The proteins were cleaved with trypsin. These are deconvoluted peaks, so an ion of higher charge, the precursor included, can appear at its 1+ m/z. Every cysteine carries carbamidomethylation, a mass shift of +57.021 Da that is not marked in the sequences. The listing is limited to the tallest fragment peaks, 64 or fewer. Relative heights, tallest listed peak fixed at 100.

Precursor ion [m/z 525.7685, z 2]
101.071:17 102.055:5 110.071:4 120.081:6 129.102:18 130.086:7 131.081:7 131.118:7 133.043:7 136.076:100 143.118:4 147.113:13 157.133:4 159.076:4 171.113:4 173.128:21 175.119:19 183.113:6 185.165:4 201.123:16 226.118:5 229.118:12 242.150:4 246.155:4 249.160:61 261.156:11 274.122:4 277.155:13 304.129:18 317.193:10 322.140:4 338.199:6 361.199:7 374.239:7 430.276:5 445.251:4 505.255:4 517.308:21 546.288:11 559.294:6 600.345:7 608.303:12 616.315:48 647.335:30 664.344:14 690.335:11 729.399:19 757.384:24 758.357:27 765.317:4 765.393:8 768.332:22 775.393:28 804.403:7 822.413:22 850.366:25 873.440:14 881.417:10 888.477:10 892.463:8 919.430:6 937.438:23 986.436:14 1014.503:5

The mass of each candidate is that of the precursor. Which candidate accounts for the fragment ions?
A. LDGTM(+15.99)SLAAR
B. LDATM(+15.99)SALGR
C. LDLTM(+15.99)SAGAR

Option A. Matched b and y ions stand at 10 for A, 4 for B and 5 for C.

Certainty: confident, 99%
Fragment ions:
* 175.119 = y1
* 201.123 = a2
* 229.118 = b2
* 246.155 = y2
* 317.193 = y3
* 430.276 = y4
* 517.308 = y5
* 600.345 = y6-64
* 664.344 = y6
* 765.393 = y7
* 804.403 = y8-18
* 822.413 = y8
* 873.440 = y9-64
* 919.430 = y9-18
* 937.438 = y9